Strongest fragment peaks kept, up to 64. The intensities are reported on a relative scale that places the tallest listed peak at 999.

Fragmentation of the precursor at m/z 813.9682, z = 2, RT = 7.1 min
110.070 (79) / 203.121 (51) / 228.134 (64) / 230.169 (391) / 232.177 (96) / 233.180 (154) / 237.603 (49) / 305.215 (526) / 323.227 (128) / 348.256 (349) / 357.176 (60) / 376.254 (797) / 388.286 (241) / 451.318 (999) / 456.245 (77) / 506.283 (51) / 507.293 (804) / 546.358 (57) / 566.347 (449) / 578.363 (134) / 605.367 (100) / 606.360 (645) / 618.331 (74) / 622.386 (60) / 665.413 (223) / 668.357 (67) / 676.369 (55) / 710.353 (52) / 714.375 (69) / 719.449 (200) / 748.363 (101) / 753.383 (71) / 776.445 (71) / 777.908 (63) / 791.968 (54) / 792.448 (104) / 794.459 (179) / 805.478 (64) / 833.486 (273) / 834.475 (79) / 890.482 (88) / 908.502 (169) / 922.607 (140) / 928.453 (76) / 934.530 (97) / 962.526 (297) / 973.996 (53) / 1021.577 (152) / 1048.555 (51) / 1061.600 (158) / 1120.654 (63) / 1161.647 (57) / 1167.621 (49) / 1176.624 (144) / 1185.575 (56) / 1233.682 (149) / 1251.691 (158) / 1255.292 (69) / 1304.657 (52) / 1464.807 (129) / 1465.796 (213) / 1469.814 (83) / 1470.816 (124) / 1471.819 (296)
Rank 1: [TMTpro]-AMVLNEVDK[TMTpro]
Conf.: 99%
Could also be: none
Calculated mass: 1625.9308 Da
Backbone bonds with an ion: 8 of 8
Protein: Oxysterol-binding protein-related protein 1 (OSBPL1A, Q9BXW6)
Position in protein: 853-861
Species: Homo sapiens
Precursor neutral mass: 1625.922 Da
Cleavage: one end was not made by the enzyme
Peak labels: y1 451.318 | b2 507.293 | b1 376.254 | b3 606.360 | intact tag 305.215 | y2 566.347 | a1 348.256 | b6 962.526 | b5 833.486 | y3 665.413 | b4 719.449 | y4 794.459 | y5 908.502 | b7 1061.600 | y8 1251.691 | y6 1021.577 | y8-H2O 1233.682 | b8 1176.624 | a3 578.363 | a6 934.530 | y5-H2O 890.482 | int. VLNE 456.245 | y4-H2O 776.445 | int. LN 228.134 | y7 1120.654 | int. LNE 357.176

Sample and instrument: Material from Homo sapiens was analysed. The digestion used trypsin. Spectra from Orbitrap Astral, fragmentation method HCD.